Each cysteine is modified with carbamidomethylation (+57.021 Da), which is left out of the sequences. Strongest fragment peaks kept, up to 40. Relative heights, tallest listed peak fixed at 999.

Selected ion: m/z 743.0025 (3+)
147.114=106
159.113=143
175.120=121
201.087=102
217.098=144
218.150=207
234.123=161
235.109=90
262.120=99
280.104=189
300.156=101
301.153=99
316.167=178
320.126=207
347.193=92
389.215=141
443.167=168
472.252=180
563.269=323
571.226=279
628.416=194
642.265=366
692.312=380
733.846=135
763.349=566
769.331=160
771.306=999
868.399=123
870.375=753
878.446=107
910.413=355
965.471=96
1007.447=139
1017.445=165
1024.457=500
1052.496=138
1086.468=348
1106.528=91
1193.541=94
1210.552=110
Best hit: [Formyl]-NHYQAEVFSVNFAESEEAK (prob. 0.85)
Mass error: -0.4 ppm
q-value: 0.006
Precursor neutral mass: 2225.986 Da
Order not shown by the fragments: N1-H2, S9-V10, S15-E16
Ion assignments:
- 147.114: y1
- 201.087: int AE
- 217.098: int FS-H2O
- 218.150: y2
- 234.123: int NF-CO
- 235.109: int FS
- 262.120: int NF
- 280.104: b2
- 300.156: int AEV
- 301.153: int SVN
- 347.193: y3
- 443.167: b3
- 563.269: y5
- 571.226: b4
- 642.265: b5
- 692.312: y6
- 763.349: y7
- 771.306: b6
- 870.375: b7
- 910.413: y8
- 1017.445: b8
- 1024.457: y9
- 1086.468: b9-H2O
- 1193.541: y11-NH3
- 1210.552: y11

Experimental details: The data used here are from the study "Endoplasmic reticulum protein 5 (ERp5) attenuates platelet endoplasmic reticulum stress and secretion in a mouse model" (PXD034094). The sample was sourced from Mus musculus. Sample conditions: genotype: wild type; material: platelet releasate; treatment: thrombin 0.5 U/ml; time: 5 min; sex: male. Digestion protease: trypsin. Setup: Q Exactive HF, HCD.